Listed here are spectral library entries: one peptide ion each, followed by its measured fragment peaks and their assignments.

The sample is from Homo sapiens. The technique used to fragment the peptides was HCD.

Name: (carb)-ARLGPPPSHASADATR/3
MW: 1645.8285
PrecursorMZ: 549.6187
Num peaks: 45
110.072 940 Imm-H
134.084 85
134.784 92
149.046 99
150.060 85
168.126 83
175.120 392 y1
179.852 74
221.085 504
225.044 266
239.095 700
245.654 100
266.001 118
269.659 110 b5++
279.019 133
281.054 122
299.063 164
309.673 144 b6-NH3++
318.186 481 b6++
330.324 107
347.204 620 y3
369.123 208
432.999 140
441.260 465 b4
444.380 149
455.758 157
478.753 148 b9++
533.580 140
620.302 887 y6
624.888 150
650.822 182 b13++
691.342 999 y7
732.049 163
801.440 204 b8-H2O
802.441 226
819.450 262 b8
828.402 178 y8
915.409 128
957.719 172
1012.497 155 y10
1013.475 145
1065.980 160
1133.033 143
1255.042 143
1702.630 198
Confidence: very strong, 99%